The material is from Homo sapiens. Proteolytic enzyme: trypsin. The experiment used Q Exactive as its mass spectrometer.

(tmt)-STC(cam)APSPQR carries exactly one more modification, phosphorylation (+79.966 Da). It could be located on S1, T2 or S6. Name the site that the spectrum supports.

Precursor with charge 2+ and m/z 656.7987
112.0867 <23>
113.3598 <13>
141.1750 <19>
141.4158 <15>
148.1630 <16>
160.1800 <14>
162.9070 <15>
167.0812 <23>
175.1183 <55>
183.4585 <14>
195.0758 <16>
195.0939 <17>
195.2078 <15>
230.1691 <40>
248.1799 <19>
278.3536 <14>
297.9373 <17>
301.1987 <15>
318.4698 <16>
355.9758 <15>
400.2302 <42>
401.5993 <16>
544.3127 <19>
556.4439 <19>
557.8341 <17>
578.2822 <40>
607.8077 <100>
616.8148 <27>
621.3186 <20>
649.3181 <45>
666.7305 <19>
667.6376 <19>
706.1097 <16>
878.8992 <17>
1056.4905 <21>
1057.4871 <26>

Ion evidence (b3 at 578.2822 and b4 at 649.3181) fits S6, not T2. ion(s): b3 at 578.2822 and b4 at 649.3181 | fits: S6 | does not fit: S1. S6 bears the modification, and the peptide is (tmt)-STC(cam)APS(ph)PQR.

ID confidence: near certain
Fragment matches:
112.0867: immonium R-NH3
175.1183: y1
230.1691: tag ion
400.2302: y3
578.2822: b3
607.8077: precursor-H3PO4++
621.3186: a4
649.3181: b4